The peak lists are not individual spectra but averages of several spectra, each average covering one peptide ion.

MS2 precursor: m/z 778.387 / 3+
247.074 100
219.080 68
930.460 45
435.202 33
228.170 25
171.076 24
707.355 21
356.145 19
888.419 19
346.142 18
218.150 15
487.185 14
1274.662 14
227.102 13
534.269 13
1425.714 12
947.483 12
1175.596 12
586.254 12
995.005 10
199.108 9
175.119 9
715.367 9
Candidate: DMVKPEEMVVLDRWAVGC(+57.02)AK, highly likely
Bond coverage: 9 of 19; Order not shown by the fragments: D1-M2, P5-V9, L11-D12, R13-A15, G17-C18, A19-K20
What each peak is: 218.150 = y2, 435.202 = y4, 534.269 = y5, 947.483 = y8, 1175.596 = y10, 1274.662 = y11, 930.460 = y16^2+, 247.074 = b2, 346.142 = b3, 219.080 = a2, 199.108 = int PE-28, 227.102 = int PE, 228.170 = int VK, 356.145 = int PEE, 487.185 = int PEEM, 586.254 = int PEEMV

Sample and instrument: The biological material was derived from Escherichia coli. Fragmentation used: HCD.